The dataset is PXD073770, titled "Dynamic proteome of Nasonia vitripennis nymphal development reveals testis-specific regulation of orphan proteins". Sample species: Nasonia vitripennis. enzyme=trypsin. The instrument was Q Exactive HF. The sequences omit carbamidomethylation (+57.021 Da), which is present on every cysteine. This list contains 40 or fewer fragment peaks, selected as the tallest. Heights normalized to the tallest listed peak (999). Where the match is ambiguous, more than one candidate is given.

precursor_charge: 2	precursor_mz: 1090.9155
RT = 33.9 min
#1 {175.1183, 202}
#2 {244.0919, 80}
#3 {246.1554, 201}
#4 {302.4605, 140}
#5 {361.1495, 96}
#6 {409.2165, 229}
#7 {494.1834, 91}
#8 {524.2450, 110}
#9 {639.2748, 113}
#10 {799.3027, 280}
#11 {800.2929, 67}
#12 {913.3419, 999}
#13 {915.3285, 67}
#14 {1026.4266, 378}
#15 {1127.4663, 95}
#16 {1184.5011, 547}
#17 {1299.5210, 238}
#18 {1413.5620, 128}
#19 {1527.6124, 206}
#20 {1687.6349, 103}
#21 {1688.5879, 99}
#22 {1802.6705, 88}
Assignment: YSQDCNNDGTINCDDYAR (99%)
Modifications: only the fixed ones
Theoretical neutral mass: 2179.8171 Da
Explained intensity: 92%
Bonds covered: 15 of 17
Taxon: Nasonia vitripennis
Precursor neutral mass: 2179.816 Da
Labelled peaks: 175.12 -> y1, 244.09 -> internal QD, 246.16 -> y2, 361.15 -> b3-H2O, 409.22 -> y3, 494.18 -> b4, 524.25 -> y4, 639.27 -> y5, 799.30 -> y6, 913.34 -> y7, 1026.43 -> y8, 1127.47 -> y9, 1184.50 -> y10, 1299.52 -> y11, 1413.56 -> y12, 1527.61 -> y13, 1687.63 -> y14, 1802.67 -> y15